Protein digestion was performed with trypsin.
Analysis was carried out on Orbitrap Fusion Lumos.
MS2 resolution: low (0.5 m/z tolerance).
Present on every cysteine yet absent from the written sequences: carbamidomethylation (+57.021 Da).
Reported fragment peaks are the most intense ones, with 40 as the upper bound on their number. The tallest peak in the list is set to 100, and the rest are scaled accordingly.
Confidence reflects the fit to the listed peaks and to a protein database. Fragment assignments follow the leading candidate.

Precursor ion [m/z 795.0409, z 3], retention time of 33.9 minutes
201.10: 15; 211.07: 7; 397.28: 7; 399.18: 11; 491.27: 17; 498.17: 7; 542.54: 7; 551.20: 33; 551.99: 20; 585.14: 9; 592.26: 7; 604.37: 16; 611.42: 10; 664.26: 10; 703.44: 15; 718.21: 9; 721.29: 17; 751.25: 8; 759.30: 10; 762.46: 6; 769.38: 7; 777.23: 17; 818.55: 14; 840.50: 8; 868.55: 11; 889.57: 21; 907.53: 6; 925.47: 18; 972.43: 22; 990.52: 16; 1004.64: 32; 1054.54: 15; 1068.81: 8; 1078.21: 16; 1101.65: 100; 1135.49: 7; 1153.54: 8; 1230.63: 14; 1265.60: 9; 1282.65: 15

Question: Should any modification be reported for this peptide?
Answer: Negative.

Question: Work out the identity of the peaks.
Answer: {"211.07": "b2-H2O", "397.28": "b4-H2O", "491.27": "y4", "542.54": "y10-H2O++", "551.20": "y10++", "604.37": "y5", "703.44": "y6", "818.55": "y7", "889.57": "y8", "972.43": "b9-H2O", "990.52": "b9", "1004.64": "y9", "1078.21": "y19++", "1101.65": "y10", "1135.49": "b10-H2O", "1153.54": "b10", "1230.63": "y11", "1265.60": "b11-NH3", "1282.65": "b11"}

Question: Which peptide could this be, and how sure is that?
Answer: EVEGFGKQDYEPDADVLWASK
Certainty: 0.99

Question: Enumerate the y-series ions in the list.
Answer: y4, y5, y6, y7, y8, y9, y10, y11 and y19.